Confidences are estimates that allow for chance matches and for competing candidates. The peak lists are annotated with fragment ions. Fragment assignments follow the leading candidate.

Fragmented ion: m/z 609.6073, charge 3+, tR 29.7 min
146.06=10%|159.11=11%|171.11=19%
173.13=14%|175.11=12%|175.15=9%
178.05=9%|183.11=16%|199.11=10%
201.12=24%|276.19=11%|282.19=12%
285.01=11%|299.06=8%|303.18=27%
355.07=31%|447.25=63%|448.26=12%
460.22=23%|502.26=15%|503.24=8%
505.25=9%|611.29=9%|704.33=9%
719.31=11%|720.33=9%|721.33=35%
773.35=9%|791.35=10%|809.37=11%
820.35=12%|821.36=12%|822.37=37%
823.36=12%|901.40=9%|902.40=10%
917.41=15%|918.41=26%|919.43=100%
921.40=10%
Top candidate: not identified
Neutral mass: 1825.800 Da

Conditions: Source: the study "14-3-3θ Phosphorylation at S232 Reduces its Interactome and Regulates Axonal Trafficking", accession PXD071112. Source organism: Mus musculus. Conditions of this sample: material: cerebral cortex; genotype: Cre control; sex: male; time: 3 months of age; extract: anti-14-3-3θ immunoprecipitation. Proteins were cut into peptides with trypsin. Mass spectrometer: LTQ Orbitrap Velos. Fragmentation method: HCD.